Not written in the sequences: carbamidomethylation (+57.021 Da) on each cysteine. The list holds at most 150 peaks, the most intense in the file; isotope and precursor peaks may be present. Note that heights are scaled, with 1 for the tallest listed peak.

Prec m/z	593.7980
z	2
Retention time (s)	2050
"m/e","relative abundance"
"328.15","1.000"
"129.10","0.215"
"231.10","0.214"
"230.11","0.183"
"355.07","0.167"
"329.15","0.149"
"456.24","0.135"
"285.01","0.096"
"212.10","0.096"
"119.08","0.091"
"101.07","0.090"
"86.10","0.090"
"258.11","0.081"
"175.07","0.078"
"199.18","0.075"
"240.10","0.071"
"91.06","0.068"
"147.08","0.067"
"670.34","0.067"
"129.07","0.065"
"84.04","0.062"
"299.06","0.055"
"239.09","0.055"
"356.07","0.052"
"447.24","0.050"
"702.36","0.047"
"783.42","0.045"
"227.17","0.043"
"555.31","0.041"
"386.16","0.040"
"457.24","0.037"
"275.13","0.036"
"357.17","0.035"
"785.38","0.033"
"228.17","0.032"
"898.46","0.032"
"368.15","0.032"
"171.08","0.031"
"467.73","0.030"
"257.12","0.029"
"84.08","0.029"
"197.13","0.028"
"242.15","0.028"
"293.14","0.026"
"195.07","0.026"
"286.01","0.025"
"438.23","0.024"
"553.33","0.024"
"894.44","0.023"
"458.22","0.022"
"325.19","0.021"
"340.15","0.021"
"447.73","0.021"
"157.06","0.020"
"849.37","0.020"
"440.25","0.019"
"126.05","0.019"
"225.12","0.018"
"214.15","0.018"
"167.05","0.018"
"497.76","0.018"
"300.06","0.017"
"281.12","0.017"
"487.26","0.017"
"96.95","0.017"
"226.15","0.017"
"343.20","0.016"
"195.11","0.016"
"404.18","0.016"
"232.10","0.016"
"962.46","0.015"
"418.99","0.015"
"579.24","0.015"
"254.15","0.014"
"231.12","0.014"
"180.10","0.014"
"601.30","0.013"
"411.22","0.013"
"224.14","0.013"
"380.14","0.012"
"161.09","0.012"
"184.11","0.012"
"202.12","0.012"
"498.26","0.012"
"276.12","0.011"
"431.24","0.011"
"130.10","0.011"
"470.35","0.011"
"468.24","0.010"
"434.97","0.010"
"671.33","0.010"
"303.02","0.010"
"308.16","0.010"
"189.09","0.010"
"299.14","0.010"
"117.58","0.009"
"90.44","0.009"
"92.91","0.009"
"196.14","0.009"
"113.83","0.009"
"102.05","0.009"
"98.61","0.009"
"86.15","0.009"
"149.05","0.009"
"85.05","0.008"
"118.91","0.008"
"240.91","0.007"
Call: SSTQLDVKPPD, probability 99%
Molecular formula: C50H83N13O20 | Calculated mass: 1185.5877 Da | Precursor error: -5.3 ppm | Share of listed intensity explained: 61% | Backbone bonds with an ion: 8 of 10 | Protein match: Uncharacterized protein (NITMOv2_4476, A0A0K2GIT2) | Organism: Nitrospira moscoviensis | Precursor neutral mass: 1185.581 Da
Identified fragments: y2 231.10, y3 328.15, y4 456.24, y5 555.31, y6 670.34, y7 783.42, b2 175.07, b3 276.12, b4 404.18, y4-H2O 438.23, y8-H2O²⁺ 447.24, y9-H2O²⁺ 497.76, b2-H2O 157.06, b3-H2O 258.11, b4-H2O 386.16, a2 147.08, int. ST-CO 161.09, int. ST-H2O 171.08, int. ST 189.09, int. PP 195.11, int. TQ-CO 202.12, int. TQ-H2O 212.10, int. QL-CO 214.15, int. KP 226.15, int. VK 228.17, int. TQ 230.11, int. QL 242.15, int. TQL-H2O 325.19, int. TQL 343.20, int. QLD 357.17, int. DVKP 440.25, int. TQLD 458.22, imm. Q-NH3 84.04, imm. K-NH3 84.08, imm. L/I 86.10, imm. Q 101.07, imm. Q-NH3 isotope 85.05, int. TQ isotope 231.12, y2 isotope 232.10, y3 isotope 329.15, y8-H2O²⁺ isotope 447.73, y4 isotope 457.24, y9-H2O²⁺ isotope 498.26

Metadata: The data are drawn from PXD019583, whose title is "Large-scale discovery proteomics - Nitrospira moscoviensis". The material is from Nitrospira moscoviensis. Sample details: run type: fraction series; strain: M-1; genome: NZ_CP011801.1; material: cells; medium: NOB mineral salts medium with nitrite; setting: membrane bioreactor, steady state; extract: soluble protein fraction, high pH reversed-phase fractionated; fraction: high pH fraction 7. The enzyme used for digestion was trypsin. Data acquired on Q Exactive.